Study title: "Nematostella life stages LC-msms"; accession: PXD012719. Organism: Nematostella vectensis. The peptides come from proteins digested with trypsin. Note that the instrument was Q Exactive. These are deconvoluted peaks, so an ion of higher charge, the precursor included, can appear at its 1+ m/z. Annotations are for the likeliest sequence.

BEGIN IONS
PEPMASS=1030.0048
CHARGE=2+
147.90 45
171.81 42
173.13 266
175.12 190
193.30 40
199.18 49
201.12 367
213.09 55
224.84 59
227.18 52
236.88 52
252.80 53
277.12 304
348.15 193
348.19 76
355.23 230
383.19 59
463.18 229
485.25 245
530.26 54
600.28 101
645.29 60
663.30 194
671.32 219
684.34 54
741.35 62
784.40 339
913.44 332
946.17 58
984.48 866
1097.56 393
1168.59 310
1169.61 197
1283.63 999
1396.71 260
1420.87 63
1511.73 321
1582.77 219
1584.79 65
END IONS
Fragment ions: 1283.63 [y11] | 984.48 [y8] | 1097.56 [y9] | 201.12 [b2] | 784.40 [y6] | 913.44 [y7] | 1511.73 [y13] | 1168.59 [y10] | 277.12 [internal FE] | 173.13 [a2] | 1396.71 [y12] | 485.25 [y3] | 463.18 [internal FEAD] | 671.32 [y5] | 1582.77 [y14] | 663.30 [b6] | 348.15 [internal FEA] | 175.12 [y1] | 600.28 [y4] | 348.19 [b3] | 645.29 [b6-H2O] | 530.26 [b5-H2O]
Sequences that fit:
  TVFEADIDAIAELADFYR, 99%
Precursor mass error: +0.2 ppm
Matched intensity: 84%
Bonds covered: 15 of 17
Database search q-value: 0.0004
Precursor neutral mass: 2057.995 Da